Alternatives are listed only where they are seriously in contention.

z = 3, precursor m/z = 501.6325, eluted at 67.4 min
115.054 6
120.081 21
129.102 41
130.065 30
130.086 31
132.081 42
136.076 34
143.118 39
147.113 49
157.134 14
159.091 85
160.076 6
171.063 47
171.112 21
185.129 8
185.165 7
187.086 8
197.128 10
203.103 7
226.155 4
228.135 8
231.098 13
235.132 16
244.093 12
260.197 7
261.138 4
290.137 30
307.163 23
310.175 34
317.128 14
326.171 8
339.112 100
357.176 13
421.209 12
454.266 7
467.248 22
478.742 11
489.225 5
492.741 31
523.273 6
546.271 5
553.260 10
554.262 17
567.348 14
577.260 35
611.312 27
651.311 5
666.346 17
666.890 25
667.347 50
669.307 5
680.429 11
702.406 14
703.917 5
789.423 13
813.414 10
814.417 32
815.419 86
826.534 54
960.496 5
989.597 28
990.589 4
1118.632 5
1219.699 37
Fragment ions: 147.113 [y1 +K]; 260.197 [y2 +I]; 826.534 [y7]; 989.597 [y8 +Y]; 1118.632 [y9 +E]; 1219.699 [y10 +T]; 666.890 [y11(2+) +L]; 702.406 [y12(2+) +A]; 171.112 [b2 +VA]; 129.102 [y1-H2O]; 130.086 [y1-NH3]; 143.118 [a2]; 454.266 [int PKLD]; 567.348 [int PKLDI]; 680.429 [int PKLDII]; 136.076 [Imm-Y]
First choice: VALTEYPKLDIIK
Probability: 99%
Mods: none
Elemental formula: C71H119N15O20
Matched intensity: 30%
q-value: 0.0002
Source protein: Dynein heavy chain at 62B (Dhc62B, Q7KVA7)
Protein's organism: Drosophila melanogaster
Observed mass: 1501.876 Da
Order not shown by the fragments: P7-I11

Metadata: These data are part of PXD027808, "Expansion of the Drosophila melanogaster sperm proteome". Species of origin: Drosophila melanogaster. Recorded for this sample: strain: w1118; material: sperm from seminal vesicles; time: 7 days old; medium: cornmeal medium. Cleaved with trypsin. MS/MS acquired on Q Exactive.